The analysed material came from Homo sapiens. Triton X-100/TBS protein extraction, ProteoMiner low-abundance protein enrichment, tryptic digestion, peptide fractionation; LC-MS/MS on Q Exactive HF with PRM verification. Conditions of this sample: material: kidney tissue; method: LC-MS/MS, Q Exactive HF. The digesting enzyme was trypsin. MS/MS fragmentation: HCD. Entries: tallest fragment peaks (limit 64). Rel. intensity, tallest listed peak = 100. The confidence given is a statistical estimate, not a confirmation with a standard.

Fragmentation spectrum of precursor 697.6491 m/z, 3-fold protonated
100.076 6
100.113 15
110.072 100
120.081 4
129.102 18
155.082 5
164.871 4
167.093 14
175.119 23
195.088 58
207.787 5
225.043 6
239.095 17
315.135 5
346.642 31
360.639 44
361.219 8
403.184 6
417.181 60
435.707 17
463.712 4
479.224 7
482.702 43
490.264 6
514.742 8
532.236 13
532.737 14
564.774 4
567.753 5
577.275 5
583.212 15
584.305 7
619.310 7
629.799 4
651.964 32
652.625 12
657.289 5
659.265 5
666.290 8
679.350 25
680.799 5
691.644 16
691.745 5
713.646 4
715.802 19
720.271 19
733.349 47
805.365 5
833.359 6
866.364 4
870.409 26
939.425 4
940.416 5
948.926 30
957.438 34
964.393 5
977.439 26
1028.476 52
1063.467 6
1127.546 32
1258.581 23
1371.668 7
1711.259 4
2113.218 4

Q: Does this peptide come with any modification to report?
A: Yep: carbamidomethylation on C5.

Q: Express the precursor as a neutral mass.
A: 2089.925 Da, where the mass equals 3 times (m/z − 1.00728).

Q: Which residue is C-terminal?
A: It is arginine (R).

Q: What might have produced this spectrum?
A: HGPMC(cam)HLMVASHNEESVR
Confidence: 99%

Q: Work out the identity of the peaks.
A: 110.07 imm(H) | 155.08 int. GP | 167.09 a2 | 175.12 y1 | 195.09 b2 | 360.64 b6^2 | 361.22 y3 | 417.18 b7^2 | 435.71 y7^2 | 479.22 y8^2 | 482.70 b8^2 | 490.26 y4 | 514.74 y9^2 | 532.24 b9^2 | 532.74 b9^2 M+1 | 567.75 b10^2 | 583.21 b5 | 619.31 y5 | 629.80 y11^2 | 651.96 y17^3 | 691.64 precursor-18^3 | 720.27 b6 | 733.35 y6 | 805.37 a7 | 833.36 b7 | 870.41 y7 | 939.43 y8-18 | 940.42 y8-17 | 948.93 y16^2 | 957.44 y8 | 964.39 b8 | 977.44 y17^2 | 1028.48 y9 | 1063.47 b9 | 1127.55 y10 | 1258.58 y11 | 1371.67 y12